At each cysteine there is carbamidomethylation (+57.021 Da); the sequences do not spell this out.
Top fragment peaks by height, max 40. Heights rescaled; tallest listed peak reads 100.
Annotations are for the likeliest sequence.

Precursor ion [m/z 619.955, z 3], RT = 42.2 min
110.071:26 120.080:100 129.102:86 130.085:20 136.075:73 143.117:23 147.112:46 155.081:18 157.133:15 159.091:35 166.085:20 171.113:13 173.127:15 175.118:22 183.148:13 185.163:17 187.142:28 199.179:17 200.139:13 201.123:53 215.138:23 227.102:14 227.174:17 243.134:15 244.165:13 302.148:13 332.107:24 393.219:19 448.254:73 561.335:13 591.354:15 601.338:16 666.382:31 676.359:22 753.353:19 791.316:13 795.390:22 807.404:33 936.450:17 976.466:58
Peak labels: y1+ +K = 147.112, y4+ +PGF = 448.254, y5+ +L = 561.335, y6+ +D = 676.359, y7+ +M = 807.404, y8+ +E = 936.450, b3+ +ESD = 332.107, y1-H2O+ = 129.102, y1-NH3+ = 130.085, b7-H2O+ = 791.316, PGF internal = 302.148, Imm-F = 120.080, Imm-Y = 136.075
Candidate sequences:
1. ESDKGYELEMDLPGFK | very likely, 90%
Mods: none
Calculated mass: 1856.8502 Da
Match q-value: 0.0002

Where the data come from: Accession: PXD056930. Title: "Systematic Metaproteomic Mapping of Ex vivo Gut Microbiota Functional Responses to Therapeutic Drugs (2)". Sample conditions: organism: human gut metagenome; material: feces (ex vivo cultured gut microbiota). Peptides were generated by digestion with trypsin. Setup: Orbitrap Exploris 480, HCD.